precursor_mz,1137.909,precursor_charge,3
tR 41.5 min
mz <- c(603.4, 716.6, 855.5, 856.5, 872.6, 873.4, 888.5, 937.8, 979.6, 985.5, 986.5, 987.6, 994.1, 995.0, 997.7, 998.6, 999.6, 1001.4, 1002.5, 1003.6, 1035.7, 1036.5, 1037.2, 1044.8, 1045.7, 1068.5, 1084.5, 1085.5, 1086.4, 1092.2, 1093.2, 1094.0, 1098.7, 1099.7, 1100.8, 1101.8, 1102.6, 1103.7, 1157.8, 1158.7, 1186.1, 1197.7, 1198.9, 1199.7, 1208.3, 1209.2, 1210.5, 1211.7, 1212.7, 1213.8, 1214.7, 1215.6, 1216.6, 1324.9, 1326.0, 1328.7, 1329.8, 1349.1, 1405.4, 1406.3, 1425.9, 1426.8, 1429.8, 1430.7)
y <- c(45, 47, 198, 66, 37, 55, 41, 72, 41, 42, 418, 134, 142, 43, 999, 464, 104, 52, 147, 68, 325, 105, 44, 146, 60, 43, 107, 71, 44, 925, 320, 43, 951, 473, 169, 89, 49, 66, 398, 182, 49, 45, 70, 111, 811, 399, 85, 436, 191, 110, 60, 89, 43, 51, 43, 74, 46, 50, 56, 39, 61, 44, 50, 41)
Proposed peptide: LPEGVEMVM(ox)PGDNVEMEITLITPIAIEEGLR (possible, 45%) / LPEGVEMVMPGDNVEM(ox)EITLITPIAIEEGLR (possible, 45%)
The fragments leave the site open.
Measured neutral mass: 3410.705 Da
Peak annotations for the first candidate: {"997.7": "y9", "1098.7": "y10", "1092.2": "b20-18^2", "1208.3": "b22^2", "1099.7": "y10 iso1", "998.6": "y9 iso1", "1211.7": "y11", "1157.8": "b21^2", "1035.7": "b19-18^2", "855.5": "b8", "1212.7": "y11 iso1", "1002.5": "b9", "1044.8": "b19^2", "994.1": "b18^2", "1328.7": "y24^2", "1003.6": "b9 iso1", "856.5": "b8 iso1", "1425.9": "y13", "1405.4": "b26^2", "1324.9": "y12", "716.6": "y6", "603.4": "y5", "1426.8": "y13 iso1", "1326.0": "y12 iso1"}

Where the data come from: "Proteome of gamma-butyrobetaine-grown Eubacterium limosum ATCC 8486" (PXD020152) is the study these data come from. The sample is from Eubacterium limosum. Sample conditions: strain: ATCC 8486; genome: CP019962.1; material: cells; treatment: gamma-butyrobetaine as growth substrate; dose: 50 mM; medium: defined anaerobic low salt medium. Digestion protease: trypsin. Measured on Orbitrap Fusion. Low-resolution MS/MS; allow 0.5 m/z on fragment masses.